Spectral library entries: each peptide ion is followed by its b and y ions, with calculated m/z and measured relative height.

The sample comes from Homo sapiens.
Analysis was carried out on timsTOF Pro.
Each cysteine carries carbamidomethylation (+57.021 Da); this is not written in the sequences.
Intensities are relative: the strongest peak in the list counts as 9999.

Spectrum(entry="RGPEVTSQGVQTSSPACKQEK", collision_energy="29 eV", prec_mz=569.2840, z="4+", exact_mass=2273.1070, msms={428.22: (4760, "b8++"), 430.72: (5873, "y7++"), 440.23: (9921, "b4+"), 517.75: (8651, "y9++"), 532.31: (5952, "y4+"), 539.29: (3967, "b5+"), 632.30: (6982, "y11++"), 640.34: (5556, "b6+"), 681.84: (6747, "y12++"), 710.35: (4047, "y13++"), 727.37: (6430, "b7+"), 763.38: (7856, "y6+"), 860.43: (9999, "y7+"), 868.42: (5000, "y16++"), 912.45: (1587, "b9+"), 1034.49: (4206, "y9+"), 1135.54: (5556, "y10+"), 1263.60: (2697, "y11+")})

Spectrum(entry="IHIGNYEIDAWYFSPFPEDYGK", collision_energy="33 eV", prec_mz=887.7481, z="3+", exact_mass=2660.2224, msms={354.66: (4140, "y6++"), 470.75: (4458, "b8++"), 476.72: (5859, "y8++"), 482.22: (3567, "y4+"), 520.24: (4841, "y9++"), 535.30: (2612, "b5+"), 563.78: (5288, "b10++"), 593.77: (5795, "y10++"), 611.27: (5541, "y5+"), 656.82: (7577, "b11++"), 698.36: (4521, "b6+"), 708.32: (5414, "y6+"), 738.35: (7641, "b12++"), 803.86: (4968, "y13++"), 811.89: (5605, "b13++"), 827.40: (2549, "b7+"), 855.39: (9999, "y7+"), 855.40: (6689, "b14++"), 940.49: (1274, "b8+"), 952.44: (573, "y8+"), 977.46: (4331, "b16++"), 1039.47: (3567, "y9+"), 1055.52: (2229, "b9+"), 1126.55: (1274, "b10+"), 1186.54: (2165, "y10+"), 1349.60: (2866, "y11+")})

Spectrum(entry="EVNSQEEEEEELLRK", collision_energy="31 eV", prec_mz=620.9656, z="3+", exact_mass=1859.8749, msms={229.12: (7460, "b2+"), 343.16: (2934, "b3+"), 394.24: (5424, "y6++"), 416.30: (1493, "y3+"), 430.19: (3681, "b4+"), 523.28: (6567, "y8++"), 529.38: (1791, "y4+"), 587.80: (4228, "y9++"), 652.32: (5820, "y10++"), 658.42: (8110, "y5+"), 687.29: (3532, "b6+"), 716.35: (6518, "y11++"), 759.87: (7660, "y12++"), 787.47: (4526, "y6+"), 816.34: (2040, "b7+"), 816.89: (9999, "y13++"), 866.42: (4228, "y14++"), 916.51: (2986, "y7+"), 1045.55: (3930, "y8+"), 1074.42: (4079, "b9+"), 1174.59: (547, "y9+"), 1303.64: (2536, "y10+")})

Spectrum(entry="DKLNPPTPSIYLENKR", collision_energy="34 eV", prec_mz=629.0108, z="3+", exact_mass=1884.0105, msms={244.13: (3613, "b2+"), 357.21: (2142, "b3+"), 411.73: (4118, "y6++"), 417.26: (4580, "y3+"), 468.27: (4538, "y7++"), 471.26: (2101, "b4+"), 546.30: (9999, "y4+"), 560.31: (3110, "y9++"), 568.31: (3110, "b5+"), 659.36: (2688, "y11++"), 659.38: (8193, "y5+"), 670.37: (3823, "b12++"), 707.89: (8402, "y12++"), 764.91: (2563, "y13++"), 766.41: (3235, "b7+"), 822.45: (2563, "y6+"), 935.53: (1932, "y7+"), 950.49: (966, "b9+"), 1022.56: (2353, "y8+"), 1063.58: (1344, "b10+"), 1119.62: (1344, "y9+"), 1226.64: (882, "b11+"), 1317.72: (2353, "y11+")})